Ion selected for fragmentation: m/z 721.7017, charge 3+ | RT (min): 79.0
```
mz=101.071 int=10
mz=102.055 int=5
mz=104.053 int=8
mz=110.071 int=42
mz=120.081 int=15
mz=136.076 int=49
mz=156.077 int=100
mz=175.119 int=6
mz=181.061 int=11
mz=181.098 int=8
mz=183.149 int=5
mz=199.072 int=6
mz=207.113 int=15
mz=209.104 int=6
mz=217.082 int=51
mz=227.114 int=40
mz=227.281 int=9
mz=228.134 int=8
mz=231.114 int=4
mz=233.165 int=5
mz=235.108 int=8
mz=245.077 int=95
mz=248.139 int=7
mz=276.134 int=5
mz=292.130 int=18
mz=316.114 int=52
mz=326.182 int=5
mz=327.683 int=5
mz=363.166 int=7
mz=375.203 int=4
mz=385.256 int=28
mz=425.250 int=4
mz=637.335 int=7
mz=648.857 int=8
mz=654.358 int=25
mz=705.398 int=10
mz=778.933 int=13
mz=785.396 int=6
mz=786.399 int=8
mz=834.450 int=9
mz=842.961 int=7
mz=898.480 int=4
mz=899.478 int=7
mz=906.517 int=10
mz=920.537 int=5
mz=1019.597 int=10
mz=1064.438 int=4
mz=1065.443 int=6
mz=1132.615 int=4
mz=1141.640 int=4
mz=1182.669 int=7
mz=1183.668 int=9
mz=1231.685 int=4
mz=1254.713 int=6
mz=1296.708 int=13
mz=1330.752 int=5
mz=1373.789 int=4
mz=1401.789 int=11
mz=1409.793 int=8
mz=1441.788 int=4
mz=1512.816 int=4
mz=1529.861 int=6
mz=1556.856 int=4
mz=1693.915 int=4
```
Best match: DEAYQFLNYLLRPDVVAH [firm, 99%]
PTMs: none
Calculated mass: 2162.0797 Da
Bonds covered: 14 of 17
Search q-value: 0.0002
Order taken from the database: D1-E2, L11-R12, P13-D14
Annotated peaks: Imm-Q = 101.071 | Imm-E = 102.055 | Imm-H = 110.071 | Imm-F = 120.081 | Imm-Y = 136.076 | y1+ = 156.077 | int(AY-CO) = 207.113 | y2-H2O+ = 209.104 | a2+ = 217.082 | y2+ = 227.114 | int(LN) = 228.134 | int(AY) = 235.108 | b2+ = 245.077 | int(QF-CO) = 248.139 | int(QF) = 276.134 | int(YQ) = 292.130 | b3+ = 316.114 | y3+ = 326.182 | int(AYQ) = 363.166 | int(FLN) = 375.203 | y4+ = 425.250 | y6+ = 637.335 | y11++ = 648.857 | y12++ = 705.398 | y13++ = 778.933 | y14-NH3++ = 834.450 | y14++ = 842.961 | y8+ = 906.517 | y9+ = 1019.597 | y10+ = 1182.669 | y10+ M+1 = 1183.668 | y11+ = 1296.708 | y12+ = 1409.793 | y13+ = 1556.856

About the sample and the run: Proteins were proteolysed with trypsin. Ions fragmented via HCD.